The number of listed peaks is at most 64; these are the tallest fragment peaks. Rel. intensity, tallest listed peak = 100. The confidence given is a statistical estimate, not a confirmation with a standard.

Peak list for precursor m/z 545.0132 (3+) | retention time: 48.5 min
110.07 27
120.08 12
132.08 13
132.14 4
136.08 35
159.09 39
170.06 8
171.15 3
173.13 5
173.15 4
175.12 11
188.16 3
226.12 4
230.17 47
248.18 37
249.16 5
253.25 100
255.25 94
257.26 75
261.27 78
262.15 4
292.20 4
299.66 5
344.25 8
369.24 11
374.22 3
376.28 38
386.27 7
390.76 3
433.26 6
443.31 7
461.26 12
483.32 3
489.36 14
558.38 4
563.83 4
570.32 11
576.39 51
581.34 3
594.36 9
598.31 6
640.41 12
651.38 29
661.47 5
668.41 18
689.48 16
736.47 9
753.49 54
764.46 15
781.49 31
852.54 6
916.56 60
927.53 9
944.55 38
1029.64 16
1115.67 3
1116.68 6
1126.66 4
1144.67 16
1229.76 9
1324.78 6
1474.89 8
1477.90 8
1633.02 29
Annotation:
ion	m/z
y1 +K[TMT6plex]	376.28
y2 +L	489.36
y3 +S	576.39
y4 +I	689.48
y5 +Y	852.54
b1 +[TMT6plex]-R	386.27
b2 +P	483.32
b4 +QG	668.41
b5 +L	781.49
b6 +Y	944.55
b8 +IS	1144.67
y3-H2O	558.38
y9-H2O	1229.76
b3-NH3	594.36
b4-NH3	651.38
b5-NH3	764.46
b6-NH3	927.53
b8-H2O	1126.66
b8-H2O++	563.83
a4	640.41
a5	753.49
a6	916.56
a8	1116.68
precursor	1633.02
imm Y	136.08
intact tag	230.17
Top candidate: [TMT6plex]-RPQGLYISLK[TMT6plex]
Confidence in the match: confident
Modified residues: a TMT 6/10/11-plex tag on the N-terminus and a TMT 6/10/11-plex tag on K10; Chemical formula: C70[13C]8H131N17[15N]2O18; Monoisotopic mass: 1632.0129 Da; Error: +3.0 ppm; Explained intensity: 46%; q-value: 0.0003; Observed mass: 1632.018 Da; Order not fixed by the main ion series: Q3-G4

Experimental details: The biological material was derived from Lathyrus oleraceus subsp. oleraceus. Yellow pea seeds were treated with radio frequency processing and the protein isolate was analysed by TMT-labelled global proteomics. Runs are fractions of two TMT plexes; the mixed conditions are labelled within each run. Sample conditions: material: seed protein isolate. Proteolysis was carried out with trypsin. The instrument used was Q Exactive.